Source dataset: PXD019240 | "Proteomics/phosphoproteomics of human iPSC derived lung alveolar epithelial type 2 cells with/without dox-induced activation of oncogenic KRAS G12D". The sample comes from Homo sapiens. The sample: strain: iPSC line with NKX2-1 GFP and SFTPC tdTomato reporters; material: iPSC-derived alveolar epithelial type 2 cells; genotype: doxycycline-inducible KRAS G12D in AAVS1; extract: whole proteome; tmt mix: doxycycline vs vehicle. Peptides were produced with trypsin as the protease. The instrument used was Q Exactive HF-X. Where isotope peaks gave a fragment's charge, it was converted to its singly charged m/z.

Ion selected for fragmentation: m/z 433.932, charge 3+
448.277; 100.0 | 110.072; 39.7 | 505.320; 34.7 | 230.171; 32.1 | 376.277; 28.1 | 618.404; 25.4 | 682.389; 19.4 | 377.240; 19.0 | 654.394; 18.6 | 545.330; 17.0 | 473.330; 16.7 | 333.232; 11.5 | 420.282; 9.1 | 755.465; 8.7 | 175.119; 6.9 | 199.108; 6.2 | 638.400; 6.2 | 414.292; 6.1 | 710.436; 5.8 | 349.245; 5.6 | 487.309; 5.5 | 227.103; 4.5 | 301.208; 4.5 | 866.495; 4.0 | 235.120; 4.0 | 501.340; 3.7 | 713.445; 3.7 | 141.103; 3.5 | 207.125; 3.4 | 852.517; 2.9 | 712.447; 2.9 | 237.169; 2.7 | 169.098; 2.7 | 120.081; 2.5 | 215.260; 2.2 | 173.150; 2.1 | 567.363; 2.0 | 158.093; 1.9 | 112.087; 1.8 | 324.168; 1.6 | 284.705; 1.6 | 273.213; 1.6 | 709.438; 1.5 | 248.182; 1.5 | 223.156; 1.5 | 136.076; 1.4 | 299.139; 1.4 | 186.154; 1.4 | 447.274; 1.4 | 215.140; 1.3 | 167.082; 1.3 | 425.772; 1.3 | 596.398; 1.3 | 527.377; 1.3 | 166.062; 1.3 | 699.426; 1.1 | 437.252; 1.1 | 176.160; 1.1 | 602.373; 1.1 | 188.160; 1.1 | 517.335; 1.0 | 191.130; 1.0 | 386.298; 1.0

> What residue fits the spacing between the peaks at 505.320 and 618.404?
They sit 113.084 apart, and that matches leucine or isoleucine (L/I) (residue mass 113.084).

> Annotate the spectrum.
376.277 = y1+ | 505.320 = y2+ | 618.404 = y3+ | 755.465 = y4+ | 852.517 = y5+ | 377.240 = b1+ | 448.277 = b2+ | 545.330 = b3+ | 682.389 = b4+ | 487.309 = y2-H2O+ | 349.245 = a1+ | 420.282 = a2+ | 517.335 = a3+ | 654.394 = a4+ | 141.103 = internal AP-CO | 169.098 = internal AP | 207.125 = internal PH-CO | 235.120 = internal PH | 110.072 = H immonium | 120.081 = F immonium | 230.171 = intact tag

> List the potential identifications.
(tmt)-FAPHLEK(tmt) (confident)

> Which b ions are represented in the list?
b1, b2, b3 and b4.